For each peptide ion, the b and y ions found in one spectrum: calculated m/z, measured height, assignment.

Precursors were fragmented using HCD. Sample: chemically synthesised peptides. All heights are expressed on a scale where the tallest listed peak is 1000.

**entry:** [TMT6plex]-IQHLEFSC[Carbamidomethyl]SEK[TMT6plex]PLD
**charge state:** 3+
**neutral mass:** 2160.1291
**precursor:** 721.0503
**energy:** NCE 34
mz=425.75 int=1000 b5(2+)
mz=608.37 int=660 b3
mz=304.69 int=630 b3(2+)
mz=471.31 int=460 b2
mz=361.23 int=310 b4(2+)
mz=499.29 int=300 b6(2+)
mz=344.18 int=260 y3
mz=701.44 int=210 y4
mz=909.48 int=180 b11(2+)
mz=917.51 int=180 y6
mz=850.50 int=140 b5
mz=542.80 int=130 b7(2+)
mz=1164.58 int=110 y8
mz=343.25 int=100 b1
mz=1077.54 int=90 y7
mz=830.48 int=80 y5
mz=1311.65 int=70 y9
mz=247.13 int=60 y2
mz=997.57 int=50 b6
mz=666.33 int=40 b9(2+)
mz=1440.69 int=40 y10
mz=622.82 int=30 b8(2+)
mz=730.86 int=30 b10(2+)
mz=1084.60 int=20 b7
$$$$

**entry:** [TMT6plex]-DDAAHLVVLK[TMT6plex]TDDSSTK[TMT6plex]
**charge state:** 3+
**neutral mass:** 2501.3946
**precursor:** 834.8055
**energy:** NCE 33
mz=602.30 int=1000 b4
mz=460.22 int=900 b2
mz=739.36 int=840 b5
mz=651.39 int=690 y4
mz=852.44 int=590 b6
mz=531.26 int=530 b3
mz=370.18 int=510 b5(2+)
mz=951.51 int=480 b7
mz=376.28 int=450 y1
mz=766.41 int=370 y5
mz=982.49 int=360 y7
mz=426.72 int=330 b6(2+)
mz=345.20 int=290 b1
mz=1050.58 int=270 b8
mz=926.51 int=220 b13(2+)
mz=825.99 int=210 y11(2+)
mz=869.00 int=170 b12(2+)
mz=477.32 int=160 y2
mz=760.96 int=160 b10(2+)
mz=776.45 int=160 y10(2+)
mz=564.36 int=140 y3
mz=881.44 int=140 y6
mz=1339.75 int=140 y8
mz=726.92 int=130 y9(2+)
mz=476.26 int=120 b7(2+)
mz=670.38 int=110 y8(2+)
mz=882.53 int=100 y12(2+)
mz=1163.66 int=100 b9
mz=951.06 int=80 y13(2+)
mz=1452.83 int=70 y9
mz=1079.61 int=60 y16(2+)
mz=1551.90 int=60 y10
mz=1022.10 int=50 y15(2+)
mz=1650.97 int=50 y11
mz=525.79 int=40 b8(2+)
mz=811.49 int=40 b11(2+)
mz=986.58 int=40 y14(2+)
mz=1013.55 int=30 b15(2+)
$$$$

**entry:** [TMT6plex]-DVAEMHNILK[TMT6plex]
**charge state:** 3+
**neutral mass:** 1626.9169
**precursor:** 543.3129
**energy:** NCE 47
mz=644.35 int=1000 b4
mz=515.30 int=500 b3
mz=376.28 int=400 y1
mz=444.27 int=350 b2
mz=489.36 int=330 y2
mz=345.20 int=320 b1
mz=775.39 int=270 b5
mz=602.44 int=100 y3
mz=716.49 int=90 y4
mz=456.73 int=30 b6(2+)
mz=513.75 int=20 b7(2+)
$$$$

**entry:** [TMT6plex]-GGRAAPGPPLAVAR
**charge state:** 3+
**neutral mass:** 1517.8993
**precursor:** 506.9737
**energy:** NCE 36
mz=587.85 int=1000 b11(2+)
mz=588.35 int=610 y12(2+)
mz=626.40 int=570 y6
mz=175.12 int=560 y1
mz=552.33 int=460 b10(2+)
mz=398.73 int=430 b7(2+)
mz=877.53 int=420 y9
mz=362.23 int=400 y7(2+)
mz=637.38 int=400 b12(2+)
mz=780.47 int=330 y8
mz=723.45 int=260 y7
mz=672.90 int=230 b13(2+)
mz=250.66 int=200 b3(2+)
mz=447.26 int=190 b8(2+)
mz=321.70 int=150 b5(2+)
mz=439.27 int=130 y9(2+)
mz=495.79 int=120 b9(2+)
mz=529.35 int=100 y5
mz=313.70 int=90 y6(2+)
mz=416.26 int=90 y4
mz=1019.60 int=90 y11
mz=286.18 int=80 b4(2+)
mz=796.46 int=80 b7
mz=948.56 int=80 y10
mz=246.16 int=40 y2
mz=345.22 int=30 y3
mz=370.22 int=30 b6(2+)
mz=642.39 int=30 b5
mz=1174.69 int=30 b11
mz=344.21 int=20 b2
mz=390.74 int=20 y8(2+)
mz=474.78 int=20 y10(2+)
mz=1175.70 int=20 y12
mz=287.19 int=10 b1
mz=500.31 int=10 b3
mz=571.35 int=10 b4
mz=616.86 int=10 y13(2+)
$$$$

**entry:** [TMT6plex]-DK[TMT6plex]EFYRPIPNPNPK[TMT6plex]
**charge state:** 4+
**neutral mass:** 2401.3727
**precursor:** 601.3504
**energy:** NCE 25
mz=473.33 int=1000 y2
mz=573.66 int=474 b10(3+)
mz=237.17 int=184 y2(2+)
mz=342.72 int=158 y4(2+)
mz=376.28 int=158 y1
mz=606.01 int=158 b11(3+)
mz=503.29 int=79 b8(3+)
mz=535.64 int=79 b9(3+)
mz=587.37 int=79 y3
mz=345.20 int=53 b1
mz=416.25 int=53 b3(2+)
mz=489.79 int=53 b4(2+)
mz=433.25 int=26 b6(3+)
mz=571.32 int=26 b5(2+)
$$$$

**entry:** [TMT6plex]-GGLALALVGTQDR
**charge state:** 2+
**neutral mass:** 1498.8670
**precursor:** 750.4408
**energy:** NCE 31
mz=175.12 int=1000 y1
mz=712.46 int=700 b6
mz=825.54 int=680 b7
mz=1325.76 int=630 b12
mz=924.61 int=570 b8
mz=641.42 int=500 b5
mz=528.33 int=450 b4
mz=1043.58 int=400 y10
mz=859.46 int=390 y8
mz=457.30 int=370 b3
mz=576.27 int=270 y5
mz=972.55 int=270 y9
mz=788.43 int=260 y7
mz=675.34 int=230 y6
mz=287.19 int=150 b1
mz=981.63 int=150 b9
mz=1213.69 int=140 y12
mz=344.21 int=130 b2
mz=1156.67 int=80 y11
mz=1082.68 int=70 b10
mz=290.15 int=30 y2
mz=418.20 int=30 y3
mz=1210.74 int=30 b11
$$$$

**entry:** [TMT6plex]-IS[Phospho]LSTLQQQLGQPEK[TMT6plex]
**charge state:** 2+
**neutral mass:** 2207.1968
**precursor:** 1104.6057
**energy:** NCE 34
mz=602.37 int=1000 y3
mz=376.28 int=330 y1
mz=787.45 int=260 y5
mz=343.25 int=200 b1
mz=900.54 int=140 y6
mz=1028.59 int=70 y7
mz=730.43 int=60 y4
mz=1156.65 int=60 y8
mz=1284.71 int=60 y9
mz=1397.80 int=60 y10
mz=510.25 int=40 b2
mz=1052.56 int=40 b7
mz=1585.87 int=40 y12
mz=505.32 int=30 y2
mz=623.34 int=30 b3
mz=1498.84 int=30 y11
mz=1180.62 int=20 b8
mz=1308.68 int=20 b9
mz=1421.76 int=20 b10
mz=1606.84 int=20 b12
mz=710.37 int=10 b4
mz=1698.96 int=10 y13
$$$$

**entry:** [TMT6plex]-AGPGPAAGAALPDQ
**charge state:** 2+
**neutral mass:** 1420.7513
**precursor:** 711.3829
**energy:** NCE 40
mz=359.16 int=1000 y3
mz=262.10 int=850 y2
mz=147.08 int=570 y1
mz=512.30 int=510 b4
mz=879.49 int=500 b9
mz=950.53 int=440 b10
mz=680.39 int=320 b6
mz=808.45 int=320 b8
mz=358.23 int=230 b2
mz=301.21 int=180 b1
mz=751.43 int=170 b7
mz=472.24 int=70 y4
mz=1063.61 int=60 b11
mz=455.28 int=30 b3
mz=609.36 int=20 b5
$$$$

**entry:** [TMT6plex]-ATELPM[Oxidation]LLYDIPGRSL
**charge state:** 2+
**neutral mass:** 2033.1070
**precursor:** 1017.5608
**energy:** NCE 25
mz=642.39 int=1000 y6
mz=644.38 int=580 b4
mz=529.31 int=400 y5
mz=1392.73 int=300 b10
mz=531.30 int=280 b3
mz=1390.74 int=170 y12
mz=301.21 int=130 b1
mz=1505.81 int=110 b11
mz=908.50 int=90 b14(2+)
mz=920.48 int=80 y8
mz=952.01 int=80 b15(2+)
mz=757.42 int=70 y7
mz=1114.64 int=70 b8
mz=402.26 int=60 b2
mz=1001.55 int=50 b7
mz=1033.57 int=50 y9
mz=1503.82 int=50 y13
mz=888.47 int=30 b6
mz=1277.70 int=30 b9
mz=432.26 int=20 y4
mz=695.87 int=20 y12(2+)
mz=1146.65 int=20 y10
mz=1733.91 int=20 y15
mz=741.43 int=10 b5
$$$$

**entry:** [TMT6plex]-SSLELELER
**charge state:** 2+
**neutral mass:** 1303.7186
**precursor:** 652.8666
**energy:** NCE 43
mz=175.12 int=1000 y1
mz=646.36 int=960 b4
mz=888.49 int=410 b6
mz=759.45 int=350 b5
mz=417.25 int=310 y3
mz=517.32 int=270 b3
mz=404.23 int=260 b2
mz=659.37 int=210 y5
mz=317.20 int=180 b1
mz=304.16 int=80 y2
mz=988.53 int=80 y8
mz=1130.61 int=80 b8
mz=788.41 int=60 y6
mz=546.29 int=50 y4
mz=901.50 int=40 y7
mz=1001.57 int=40 b7
$$$$

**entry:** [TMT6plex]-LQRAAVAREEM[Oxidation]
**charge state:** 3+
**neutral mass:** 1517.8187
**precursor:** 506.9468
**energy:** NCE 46
mz=343.25 int=1000 b1
mz=470.30 int=720 b7(2+)
mz=434.78 int=670 b6(2+)
mz=471.31 int=650 b2
mz=314.21 int=560 b3(2+)
mz=385.25 int=400 b5(2+)
mz=166.05 int=220 y1
mz=349.73 int=120 b4(2+)
mz=769.49 int=50 b5
mz=750.35 int=30 y6
mz=868.56 int=30 b6
mz=939.59 int=30 b7
$$$$